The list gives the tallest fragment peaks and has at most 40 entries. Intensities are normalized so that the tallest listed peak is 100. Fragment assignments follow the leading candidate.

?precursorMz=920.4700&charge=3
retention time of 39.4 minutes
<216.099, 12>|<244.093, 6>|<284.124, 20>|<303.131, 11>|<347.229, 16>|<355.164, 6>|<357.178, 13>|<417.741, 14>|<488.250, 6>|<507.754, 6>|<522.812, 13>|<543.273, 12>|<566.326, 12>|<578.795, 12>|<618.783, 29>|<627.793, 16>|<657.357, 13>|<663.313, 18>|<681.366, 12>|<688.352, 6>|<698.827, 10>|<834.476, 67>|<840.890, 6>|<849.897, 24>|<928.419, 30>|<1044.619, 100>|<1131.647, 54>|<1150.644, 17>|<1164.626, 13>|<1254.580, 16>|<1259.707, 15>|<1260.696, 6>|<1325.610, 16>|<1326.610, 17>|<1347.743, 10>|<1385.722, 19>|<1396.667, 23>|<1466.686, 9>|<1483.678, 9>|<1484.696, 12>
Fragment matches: y3 (347.229); y7 (834.476); y7(2+) (417.741); y9 (1044.619); y9(2+) (522.812); y10 (1131.647); y10(2+) (566.326); y11 (1259.707); b3 (355.164); b9-NH3 (928.419); b13-NH3 (1254.580); b13-NH3(2+) (627.793); b14-NH3 (1325.610); b14-NH3(2+) (663.313); b15-NH3 (1396.667); b15-NH3(2+) (698.827); b16-NH3 (1483.678); b18-NH3(2+) (849.897); internal-SQ (216.099); internal-EPG (284.124); internal-SQS (303.131); internal-PQYV (488.250); b14-NH3+i (1326.610)
Candidate sequences: {"QEPGEAPHVPATGAASQSPLPQYVTVK": "60%", "other": "40%"}
Measured neutral mass: 2758.388 Da

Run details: Organism of origin: Homo sapiens. The peptides result from digestion with trypsin. Fragmented using HCD.